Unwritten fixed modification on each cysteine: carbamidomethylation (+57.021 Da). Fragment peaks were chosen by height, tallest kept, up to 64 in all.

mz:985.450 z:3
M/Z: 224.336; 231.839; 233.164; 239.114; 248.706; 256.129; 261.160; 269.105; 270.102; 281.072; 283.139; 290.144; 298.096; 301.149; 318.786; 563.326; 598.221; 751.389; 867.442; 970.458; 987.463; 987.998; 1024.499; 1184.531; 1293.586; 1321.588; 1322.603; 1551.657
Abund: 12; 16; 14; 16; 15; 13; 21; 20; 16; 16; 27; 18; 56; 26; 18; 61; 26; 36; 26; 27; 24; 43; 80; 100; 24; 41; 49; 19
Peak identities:
233.164: internal FL-CO
239.114: internal HT
261.160: internal FL
269.105: internal MH
270.102: internal CH-CO
283.139: b3-H2O
298.096: internal CH
301.149: b3
563.326: y4
1024.499: y9
1184.531: y10
1321.588: y11
1322.603: y11 iso1
Sequence: NSVCHTATVIANSFMHCGTTSDQFLR, probability 60%
Precursor neutral mass: 2953.328 Da

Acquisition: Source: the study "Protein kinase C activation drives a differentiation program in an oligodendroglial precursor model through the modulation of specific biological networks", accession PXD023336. Sampled organism(s): Homo sapiens. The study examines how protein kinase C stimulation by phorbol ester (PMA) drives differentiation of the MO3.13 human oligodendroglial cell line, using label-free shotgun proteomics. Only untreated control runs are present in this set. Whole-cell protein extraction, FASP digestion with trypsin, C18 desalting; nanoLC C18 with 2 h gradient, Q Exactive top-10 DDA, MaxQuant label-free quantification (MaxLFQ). Sample conditions: strain: MO3.13 oligodendroglial cell line; material: cells; treatment: untreated control; medium: DMEM high glucose with 10% FBS. Protease: trypsin. Instrument and fragmentation method: Q Exactive, HCD.